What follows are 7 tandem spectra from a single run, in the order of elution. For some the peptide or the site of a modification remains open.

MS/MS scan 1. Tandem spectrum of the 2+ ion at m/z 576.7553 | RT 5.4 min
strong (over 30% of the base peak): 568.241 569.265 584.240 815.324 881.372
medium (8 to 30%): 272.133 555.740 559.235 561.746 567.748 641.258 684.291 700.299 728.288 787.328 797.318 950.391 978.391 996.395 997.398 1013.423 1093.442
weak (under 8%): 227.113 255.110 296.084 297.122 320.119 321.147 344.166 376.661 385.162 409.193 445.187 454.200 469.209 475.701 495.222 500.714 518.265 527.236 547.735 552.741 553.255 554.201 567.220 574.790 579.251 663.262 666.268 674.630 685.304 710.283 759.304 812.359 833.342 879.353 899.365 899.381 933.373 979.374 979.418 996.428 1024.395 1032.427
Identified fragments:
y5 569.27
y6 +D 684.29
y7 +Q 812.36
y8 +S(-h2o) 881.37
y9 +D 996.40
b2 +RD 272.13
b4 +S(-h2o)Q 469.21
b5 +D 584.24
b6 +G 641.26
b7 +S 728.29
b8 +S 815.32
b9 +Y 978.39
y4-NH3 495.22
y6-H2O 666.27
y9-NH3 979.37
b2-NH3 255.11
b5-NH3 567.22
b7-H2O 710.28
b8-H2O 797.32
a7 700.30
a8 787.33
a9 950.39
p-H2O 2+ 567.75
p-NH3 2+ 568.24
y9 M+1 997.40
ID: RDS(-h2o)QDGSSYR
Match confidence: probable, 90%

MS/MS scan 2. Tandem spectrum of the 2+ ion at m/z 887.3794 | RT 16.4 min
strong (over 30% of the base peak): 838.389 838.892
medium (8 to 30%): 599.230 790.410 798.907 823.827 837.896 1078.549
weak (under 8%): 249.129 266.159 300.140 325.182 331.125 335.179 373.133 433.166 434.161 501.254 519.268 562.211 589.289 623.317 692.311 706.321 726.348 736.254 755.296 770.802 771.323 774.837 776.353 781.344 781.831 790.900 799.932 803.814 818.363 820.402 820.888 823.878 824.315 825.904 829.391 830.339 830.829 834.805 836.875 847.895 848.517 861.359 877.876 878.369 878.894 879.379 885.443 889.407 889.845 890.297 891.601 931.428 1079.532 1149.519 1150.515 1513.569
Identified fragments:
y6 692.31
y7 +K 820.40
y10 +AEE 1149.52
y14 2+ 830.34
b7 824.32
y8-H2O 931.43
y13-H2O 2+ 770.80
y14-H3PO4 2+ 781.34
b3-H2O 325.18
b7-H3PO4 726.35
p-H3PO4 2+ 837.90
p-H2O 2+ 877.88
p-NH3 2+ 878.37
y10 M+1 1150.52
ID: ITQNS(ph)AEEKEDSVDK picked at isotope +1
Match confidence: likely, 75%
Not ruled out: IT(ph)QNSAEEKEDSVDK picked at isotope +1 - unlikely, 15%

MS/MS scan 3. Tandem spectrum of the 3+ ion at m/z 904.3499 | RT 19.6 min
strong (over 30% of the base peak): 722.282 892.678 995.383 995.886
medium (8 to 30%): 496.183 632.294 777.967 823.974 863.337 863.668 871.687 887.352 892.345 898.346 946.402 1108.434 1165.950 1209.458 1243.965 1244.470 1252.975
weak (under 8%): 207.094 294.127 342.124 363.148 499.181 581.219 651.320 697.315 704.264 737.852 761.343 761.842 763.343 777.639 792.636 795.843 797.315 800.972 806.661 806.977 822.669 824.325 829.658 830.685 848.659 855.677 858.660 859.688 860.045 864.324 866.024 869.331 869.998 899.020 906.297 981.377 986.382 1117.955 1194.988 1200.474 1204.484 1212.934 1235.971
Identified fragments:
y2 +TS 207.09
y3 +S 294.13
y5 +DS 496.18
y7 +PE 722.28
y22 2+ 1212.93
b7 651.32
b12 2+ 632.29
b14 2+ +EE 761.34
b18 2+ 995.38
b20 2+ +PE 1108.43
b21 2+ +D 1165.95
b22 2+ +S 1209.46
b23 2+ +S 1252.98
y4-H2O 363.15
y7-H2O 704.26
b15-H3PO4 2+ 795.84
b18-H3PO4 2+ 946.40
b18-H2O 2+ 986.38
b22-H2O 2+ 1200.47
b23-H2O 2+ 1243.97
b23-NH3 2+ 1244.47
p-H3PO4 3+ 871.69
p-H2O 3+ 898.35
b14 2+ M+1 761.84
b18 2+ M+1 995.89
ID: GTQGHLGPEKEEEES(ph)DGEPEDSSTS
Match confidence: probable, 90%

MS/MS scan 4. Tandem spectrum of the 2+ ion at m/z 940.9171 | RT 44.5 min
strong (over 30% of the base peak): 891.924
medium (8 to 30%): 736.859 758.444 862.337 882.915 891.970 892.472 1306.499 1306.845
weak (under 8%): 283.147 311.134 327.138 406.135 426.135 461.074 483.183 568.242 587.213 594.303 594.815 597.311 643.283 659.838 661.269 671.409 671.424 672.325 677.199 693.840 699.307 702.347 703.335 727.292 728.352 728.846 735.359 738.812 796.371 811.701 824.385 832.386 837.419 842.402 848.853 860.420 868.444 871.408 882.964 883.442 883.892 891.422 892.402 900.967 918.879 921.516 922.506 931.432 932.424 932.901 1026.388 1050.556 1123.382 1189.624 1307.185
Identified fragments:
y6 671.42
y7 +S 758.44
y8 +Y 921.52
y9 +E 1050.56
y10 2+ +H 594.30
y12 2+ +SE 702.35
b2 +FY 311.13
b8 1123.38
y12-NH3 2+ 693.84
y13-H3PO4 2+ 736.86
b7-H3PO4 862.34
a2 283.15
p-H3PO4 2+ 891.92
SEHE internal 483.18
ID: FYS(ph)SEHEYSGLNIVR
Match confidence: probable, 85%
Not ruled out: FYSS(ph)EHEYSGLNIVR - unlikely, 10%

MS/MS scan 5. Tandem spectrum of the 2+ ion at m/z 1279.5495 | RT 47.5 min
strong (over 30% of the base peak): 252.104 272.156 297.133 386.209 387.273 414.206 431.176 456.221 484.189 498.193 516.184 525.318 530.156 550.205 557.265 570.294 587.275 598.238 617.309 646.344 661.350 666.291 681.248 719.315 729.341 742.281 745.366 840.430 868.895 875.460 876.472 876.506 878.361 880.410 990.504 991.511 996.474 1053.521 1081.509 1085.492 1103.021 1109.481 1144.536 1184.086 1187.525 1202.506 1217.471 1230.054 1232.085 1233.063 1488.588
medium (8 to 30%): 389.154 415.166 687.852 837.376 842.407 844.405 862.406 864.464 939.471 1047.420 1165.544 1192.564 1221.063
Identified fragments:
y5 587.28
y8 +PSA 842.41
y9 +P 939.47
y10 +G 996.47
b6 666.29
y14-NH3 1488.59
y17-H3PO4 2+ 868.90
p-H3PO4 2+ 1230.05
ID: NVM(ox)SAFGLTDDQVS(ph)GPPSAPAEDR picked at isotope +1
Match confidence: likely, 70%

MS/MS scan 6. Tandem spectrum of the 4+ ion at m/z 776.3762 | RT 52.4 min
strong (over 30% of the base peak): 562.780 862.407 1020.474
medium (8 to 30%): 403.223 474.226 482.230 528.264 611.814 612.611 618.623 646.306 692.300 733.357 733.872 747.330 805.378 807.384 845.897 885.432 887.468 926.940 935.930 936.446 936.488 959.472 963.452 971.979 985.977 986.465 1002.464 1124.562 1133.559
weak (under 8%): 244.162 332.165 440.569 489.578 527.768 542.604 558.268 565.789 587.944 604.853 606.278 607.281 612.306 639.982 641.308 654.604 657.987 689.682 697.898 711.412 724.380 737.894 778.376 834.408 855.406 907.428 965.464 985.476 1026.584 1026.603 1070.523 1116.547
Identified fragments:
y3 +LDR 403.22
y5 +C(cam)E 692.30
y6 +L 805.38
y7 +G 862.41
y8 +T 963.45
y8 2+ 482.23
y9 +G 1020.47
y10 +L 1133.56
b5 646.31
b8 +PAA 885.43
b11 +PAA 1124.56
b11 2+ 562.78
b14 2+ +PPF 733.36
b18 2+ 907.43
b19 2+ +G 935.93
b20 2+ +V 985.48
b22 2+ +LG 1070.52
y9-H2O 1002.46
y10-NH3 1116.55
b9-NH3 965.46
b11-H3PO4 1026.58
b17-NH3 2+ 855.41
b19-H2O 2+ 926.94
b20-H3PO4 2+ 936.49
ID: PRS(ph)PKPAAPAAPPFSSSSGVLGTGLC(cam)ELDR
Match confidence: probable, 90%

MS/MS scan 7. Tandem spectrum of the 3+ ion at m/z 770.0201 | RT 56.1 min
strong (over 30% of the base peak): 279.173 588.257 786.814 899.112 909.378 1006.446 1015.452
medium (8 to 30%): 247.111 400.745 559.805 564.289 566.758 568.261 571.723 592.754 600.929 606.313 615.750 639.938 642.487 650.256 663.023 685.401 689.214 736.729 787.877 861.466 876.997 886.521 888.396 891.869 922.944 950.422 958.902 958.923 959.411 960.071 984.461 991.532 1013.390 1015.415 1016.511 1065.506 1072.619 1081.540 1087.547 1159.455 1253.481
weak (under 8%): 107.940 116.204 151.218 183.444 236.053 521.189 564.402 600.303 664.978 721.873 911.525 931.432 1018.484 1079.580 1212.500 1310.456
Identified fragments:
y2 +FL 279.17
y10 991.53
b11 1159.46
b12 2+ +A 615.75
b16 2+ 786.81
b19 2+ +SSA 909.38
b20 2+ +V 958.92
b21 2+ +L 1015.45
b10-H2O 1013.39
b11-NH3 2+ 571.72
b12-H2O 1212.50
b12-H3PO4 2+ 566.76
b13-H2O 2+ 650.26
b21-H2O 2+ 1006.45
ID: SMAHS(ph)PGPVSQASPGTSSAVLFL
Match confidence: unlikely, 20%
Not ruled out: S(ph)MAHSPGPVSQASPGTSSAVLFL - unlikely, 10%; SMAHSPGPVS(ph)QASPGTSSAVLFL - unlikely, 5%

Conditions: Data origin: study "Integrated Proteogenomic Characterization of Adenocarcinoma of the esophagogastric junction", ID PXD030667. Sample organism: Homo sapiens. The proteins had been digested by trypsin. The measurements were made on autoflex.